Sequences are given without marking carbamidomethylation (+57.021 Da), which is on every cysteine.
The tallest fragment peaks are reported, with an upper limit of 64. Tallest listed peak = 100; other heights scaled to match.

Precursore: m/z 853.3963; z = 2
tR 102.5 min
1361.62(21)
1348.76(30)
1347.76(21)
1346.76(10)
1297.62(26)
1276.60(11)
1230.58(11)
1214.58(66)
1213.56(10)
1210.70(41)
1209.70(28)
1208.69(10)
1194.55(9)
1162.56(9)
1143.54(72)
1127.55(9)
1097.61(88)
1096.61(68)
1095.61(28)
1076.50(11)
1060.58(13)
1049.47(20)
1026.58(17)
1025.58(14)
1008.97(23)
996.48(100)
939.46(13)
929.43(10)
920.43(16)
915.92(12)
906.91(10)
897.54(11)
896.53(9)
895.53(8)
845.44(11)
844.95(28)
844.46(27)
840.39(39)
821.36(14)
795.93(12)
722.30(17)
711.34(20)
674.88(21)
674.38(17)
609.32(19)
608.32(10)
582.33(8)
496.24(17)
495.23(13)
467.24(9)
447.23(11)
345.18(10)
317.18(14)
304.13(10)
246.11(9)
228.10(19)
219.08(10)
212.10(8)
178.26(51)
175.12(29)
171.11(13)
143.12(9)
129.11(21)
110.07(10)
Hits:
- STGVM[Oxidation]AFGVETYANSR: 99%
Modifications: oxidation on M5
Chemical formula: C72H112N20O26S
Precursor error: +0.2 ppm
Explained intensity: 34%
Cleavages seen: 10 of 15
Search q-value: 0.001
Protein match: Sarcosine dehydrogenase protein (RHE_PE00084, Q2K078)
Location: 682-697
Neutral mass: 1704.778 Da
Marked peaks:
1361.62(21) y12
1348.76(30) n/a
1347.76(21) n/a
1346.76(10) n/a
1297.62(26) y12-64
1276.60(11) n/a
1230.58(11) n/a
1214.58(66) y11
1213.56(10) n/a
1210.70(41) n/a
1209.70(28) n/a
1208.69(10) n/a
1194.55(9) n/a
1162.56(9) n/a
1143.54(72) y10
1127.55(9) n/a
1097.61(88) n/a
1096.61(68) n/a
1095.61(28) n/a
1076.50(11) n/a
1060.58(13) n/a
1049.47(20) n/a
1026.58(17) n/a
1025.58(14) n/a
1008.97(23) n/a
996.48(100) y9
939.46(13) y8
929.43(10) n/a
920.43(16) n/a
915.92(12) n/a
906.91(10) n/a
897.54(11) n/a
896.53(9) n/a
895.53(8) n/a
845.44(11) n/a
844.95(28) n/a
844.46(27) n/a
840.39(39) y7
821.36(14) n/a
795.93(12) n/a
722.30(17) n/a
711.34(20) y6
674.88(21) n/a
674.38(17) n/a
609.32(19) n/a
608.32(10) n/a
582.33(8) n/a
496.24(17) n/a
495.23(13) n/a
467.24(9) n/a
447.23(11) y4
345.18(10) b4
317.18(14) a4
304.13(10) int(GVM[Oxidation])
246.11(9) b3
228.10(19) b3-18
219.08(10) n/a
212.10(8) n/a
178.26(51) n/a
175.12(29) y1
171.11(13) n/a
143.12(9) n/a
129.11(21) n/a
110.07(10) n/a

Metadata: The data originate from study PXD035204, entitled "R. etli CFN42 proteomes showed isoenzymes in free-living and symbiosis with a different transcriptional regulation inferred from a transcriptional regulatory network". Derived from Rhizobium etli CFN 42. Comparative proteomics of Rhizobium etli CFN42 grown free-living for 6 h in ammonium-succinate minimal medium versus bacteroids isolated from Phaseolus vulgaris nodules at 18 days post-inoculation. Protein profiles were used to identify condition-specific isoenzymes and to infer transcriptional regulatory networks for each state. Sample conditions: strain: CFN42; material: free-living cells; setting: free-living culture; time: 6 h growth; medium: minimal medium with ammonium chloride and succinate. Proteins were digested with trypsin. Recorded with HCD fragmentation (instrument: LTQ).